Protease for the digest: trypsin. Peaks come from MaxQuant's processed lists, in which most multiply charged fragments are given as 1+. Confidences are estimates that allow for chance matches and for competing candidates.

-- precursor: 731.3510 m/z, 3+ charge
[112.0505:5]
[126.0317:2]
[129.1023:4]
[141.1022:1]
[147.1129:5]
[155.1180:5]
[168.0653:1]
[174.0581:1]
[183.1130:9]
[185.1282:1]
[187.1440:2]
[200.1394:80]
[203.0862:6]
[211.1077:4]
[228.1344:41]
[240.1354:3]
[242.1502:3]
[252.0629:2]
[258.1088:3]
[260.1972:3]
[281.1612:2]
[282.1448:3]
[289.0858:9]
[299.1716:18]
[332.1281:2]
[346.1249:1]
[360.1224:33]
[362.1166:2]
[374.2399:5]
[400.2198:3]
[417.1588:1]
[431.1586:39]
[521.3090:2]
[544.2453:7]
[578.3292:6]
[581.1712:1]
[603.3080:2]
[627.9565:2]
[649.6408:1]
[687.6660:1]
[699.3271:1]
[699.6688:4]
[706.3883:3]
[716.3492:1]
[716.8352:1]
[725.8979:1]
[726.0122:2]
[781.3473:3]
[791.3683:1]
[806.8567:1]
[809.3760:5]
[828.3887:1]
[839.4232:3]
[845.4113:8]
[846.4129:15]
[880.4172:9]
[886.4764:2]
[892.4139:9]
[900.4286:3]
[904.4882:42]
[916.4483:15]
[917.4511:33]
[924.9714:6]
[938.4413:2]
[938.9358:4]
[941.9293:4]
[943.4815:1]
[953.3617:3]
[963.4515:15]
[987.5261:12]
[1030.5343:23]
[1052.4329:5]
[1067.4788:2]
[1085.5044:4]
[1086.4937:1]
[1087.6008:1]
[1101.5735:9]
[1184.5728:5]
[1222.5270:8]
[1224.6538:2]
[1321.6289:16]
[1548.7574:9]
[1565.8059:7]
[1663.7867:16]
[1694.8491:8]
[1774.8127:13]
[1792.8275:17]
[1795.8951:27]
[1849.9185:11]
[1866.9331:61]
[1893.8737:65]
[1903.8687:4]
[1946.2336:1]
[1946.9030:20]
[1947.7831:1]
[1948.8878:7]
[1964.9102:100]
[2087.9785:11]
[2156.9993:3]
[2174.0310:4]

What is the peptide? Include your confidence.
- NLATEDVQHVT(+79.97)PTQGFNIK (prob. 0.99)

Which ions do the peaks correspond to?
129.1023 (y1-H2O+) | 147.1129 (y1+) | 185.1282 (int. LA) | 200.1394 (a2+) | 211.1077 (b2-NH3+) | 228.1344 (b2+) | 260.1972 (y2+) | 281.1612 (b3-H2O+) | 282.1448 (b3-NH3+) | 299.1716 (b3+) | 346.1249 (int. TED) | 374.2399 (y3+) | 400.2198 (b4+) | 417.1588 (int. ATED) | 521.3090 (y4+) | 578.3292 (y5+) | 706.3883 (y6+) | 716.3492 (y12-H2O++) | 716.8352 (y12-NH3++) | 725.8979 (y13-H3PO4++) | 886.4764 (y8-H2O+) | 904.4882 (y8+) | 938.4413 (y16-H2O++) | 938.9358 (y16-NH3++) | 987.5261 (y9-H3PO4+) | 1085.5044 (y9+) | 1184.5728 (y10+) | 1321.6289 (y11+) | 1548.7574 (y13+) | 1565.8059 (y14-H3PO4+) | 1663.7867 (y14+) | 1694.8491 (y15-H3PO4+) | 1774.8127 (y15-H2O+) | 1792.8275 (y15+) | 1795.8951 (y16-H3PO4+) | 1866.9331 (y17-H3PO4+) | 1893.8737 (y16+) | 1946.9030 (y17-H2O+) | 1964.9102 (y17+)

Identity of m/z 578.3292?
m/z 578.3292: y5+, the last 5 residues (GFNIK), charge 1+.

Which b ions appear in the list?
b2, b3 and b4.